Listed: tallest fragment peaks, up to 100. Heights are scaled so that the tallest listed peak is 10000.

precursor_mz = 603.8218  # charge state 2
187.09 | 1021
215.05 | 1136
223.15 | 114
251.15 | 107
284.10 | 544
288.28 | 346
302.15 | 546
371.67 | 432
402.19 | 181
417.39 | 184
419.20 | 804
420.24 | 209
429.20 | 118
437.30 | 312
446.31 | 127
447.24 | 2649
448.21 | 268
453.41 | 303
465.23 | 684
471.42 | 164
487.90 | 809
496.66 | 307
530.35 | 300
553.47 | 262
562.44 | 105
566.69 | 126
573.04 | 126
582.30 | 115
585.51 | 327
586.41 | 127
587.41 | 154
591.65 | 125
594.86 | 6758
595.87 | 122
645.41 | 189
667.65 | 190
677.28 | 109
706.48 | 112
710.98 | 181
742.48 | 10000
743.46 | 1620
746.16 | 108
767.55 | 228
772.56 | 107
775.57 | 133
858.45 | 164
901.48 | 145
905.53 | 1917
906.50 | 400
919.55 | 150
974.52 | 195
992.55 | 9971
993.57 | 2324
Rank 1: TLSYPDLEIR
How sure: high
Modifications: none | Calculated mass: 1205.6292 Da | Cleavages seen: 6 of 9 | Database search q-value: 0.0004 | Observed mass: 1205.629 Da
Matched peaks:
  187.09 a2+
  215.05 b2+
  284.10 b3-H2O+
  288.28 y2+
  302.15 b3+
  371.67 y6++
  437.30 a4+
  447.24 b4-H2O+
  453.41 y7++
  465.23 b4+
  487.90 y8-H2O++
  496.66 y8++
  530.35 y4+
  553.47 y9++
  594.86 precursor-H2O++
  742.48 y6+
  743.46 y6+ iso1
  905.53 y7+
  906.50 y7+ iso1
  992.55 y8+
  993.57 y8+ iso1

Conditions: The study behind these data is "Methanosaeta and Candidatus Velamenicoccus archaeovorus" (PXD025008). Recorded for this sample: run type: fraction series; organism: Methanosaeta and Candidatus Velamenicoccus archaeovorus (enrichment culture); material: cells; medium: methanogenic medium with limonene as carbon source; fraction: gel slice 10. Proteins were cut into peptides with trypsin. Instrument = LTQ Orbitrap Velos; fragmentation = CID. Fragment masses are of low resolution, good to about 0.5 m/z.